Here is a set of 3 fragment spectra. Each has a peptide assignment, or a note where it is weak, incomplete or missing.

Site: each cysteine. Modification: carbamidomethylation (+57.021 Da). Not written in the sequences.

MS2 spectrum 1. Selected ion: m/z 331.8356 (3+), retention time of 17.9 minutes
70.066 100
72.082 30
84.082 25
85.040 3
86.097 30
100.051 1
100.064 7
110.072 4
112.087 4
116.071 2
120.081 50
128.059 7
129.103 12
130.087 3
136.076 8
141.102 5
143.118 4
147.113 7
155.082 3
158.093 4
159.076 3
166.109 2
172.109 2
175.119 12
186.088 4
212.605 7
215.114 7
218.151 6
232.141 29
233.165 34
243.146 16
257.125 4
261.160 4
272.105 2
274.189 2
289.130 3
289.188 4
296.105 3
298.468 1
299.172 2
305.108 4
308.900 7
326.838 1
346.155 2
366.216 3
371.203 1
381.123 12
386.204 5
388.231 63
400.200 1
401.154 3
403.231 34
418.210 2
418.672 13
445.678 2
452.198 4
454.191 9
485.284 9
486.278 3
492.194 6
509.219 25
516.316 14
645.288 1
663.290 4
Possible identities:
  KCYGPGVGR (0.99)
Explained intensity: 54%
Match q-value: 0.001
Organism: Homo sapiens
Precursor neutral mass: 992.485 Da
Order not fixed by the main ion series: K1-Y3
Marked peaks:
175.119	y1
232.141	y2
166.109	y3 2+
388.231	y4
485.284	y5
243.146	y5 2+
452.198	b3
509.219	b4
663.290	b6
158.093	y1-NH3
215.114	y2-NH3
371.203	y4-NH3
272.105	b2-NH3
492.194	b4-NH3
645.288	b6-H2O
155.082	GP internal
381.123	CYG internal
70.066	immonium P
72.082	immonium V
84.082	immonium K-NH3
112.087	immonium R-NH3
136.076	immonium Y

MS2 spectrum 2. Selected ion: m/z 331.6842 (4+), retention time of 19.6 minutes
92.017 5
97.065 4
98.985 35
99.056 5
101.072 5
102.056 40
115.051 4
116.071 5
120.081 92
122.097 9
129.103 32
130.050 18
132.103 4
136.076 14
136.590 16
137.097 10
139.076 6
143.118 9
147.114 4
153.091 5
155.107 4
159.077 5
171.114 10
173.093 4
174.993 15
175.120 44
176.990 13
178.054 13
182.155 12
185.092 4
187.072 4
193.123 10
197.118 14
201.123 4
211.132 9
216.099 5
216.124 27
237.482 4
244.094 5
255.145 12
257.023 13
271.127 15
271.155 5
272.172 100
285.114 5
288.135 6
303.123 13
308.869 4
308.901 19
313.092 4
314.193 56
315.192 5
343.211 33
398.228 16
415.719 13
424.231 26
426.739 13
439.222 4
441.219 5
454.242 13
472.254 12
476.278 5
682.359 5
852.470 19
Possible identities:
  LGVRPSQGGEAPR (0.99)
Explained intensity: 37%
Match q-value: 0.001
Organism: Homo sapiens
Precursor neutral mass: 1322.708 Da
Order not fixed by the main ion series: L1-G2, V3-G8
Marked peaks:
175.120	y1
272.172	y2
136.590	y2 2+
343.211	y3
472.254	y4
171.114	b2
398.228	b8 2+
852.470	b9
426.739	b9 2+
255.145	y2-NH3
454.242	y4-H2O
143.118	a2
244.094	GGE internal
101.072	immonium Q
102.056	immonium E

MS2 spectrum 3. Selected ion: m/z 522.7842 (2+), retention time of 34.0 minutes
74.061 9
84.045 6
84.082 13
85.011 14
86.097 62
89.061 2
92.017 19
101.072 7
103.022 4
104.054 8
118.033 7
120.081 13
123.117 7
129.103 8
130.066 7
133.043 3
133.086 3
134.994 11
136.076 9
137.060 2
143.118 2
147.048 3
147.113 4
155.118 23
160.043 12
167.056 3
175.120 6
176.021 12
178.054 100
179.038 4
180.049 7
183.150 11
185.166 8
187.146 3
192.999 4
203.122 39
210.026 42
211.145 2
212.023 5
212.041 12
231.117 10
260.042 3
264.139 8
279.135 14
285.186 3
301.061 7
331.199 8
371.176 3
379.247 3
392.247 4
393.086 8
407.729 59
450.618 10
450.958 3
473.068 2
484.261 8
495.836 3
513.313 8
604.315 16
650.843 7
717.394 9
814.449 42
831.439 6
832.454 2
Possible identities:
  VMPICLPSK (0.65)
Precursor neutral mass: 1043.554 Da
Marked peaks:
147.113	y1
331.199	y3
604.315	y5
717.394	y6
814.449	y7
407.729	y7 2+
231.117	b2
129.103	y1-H2O
203.122	a2
371.176	PIC internal
484.261	PICL internal
84.082	immonium K-NH3
86.097	immonium L/I
104.054	immonium M
133.043	immonium C(cam)

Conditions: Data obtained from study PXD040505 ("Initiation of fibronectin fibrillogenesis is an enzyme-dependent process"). Sample source (organism): Homo sapiens. Proteins reduced with DTT, alkylated with iodoacetamide, trypsin digested in solution or in gel; C18 desalting; reverse-phase nanoLC on a Reprosil capillary; Q Exactive Plus or HF, positive mode, top 10 or top 18 HCD; MaxQuant or Andromeda search with lysine oxidation as a variable modification. Cleaved with trypsin. Frag. method: HCD.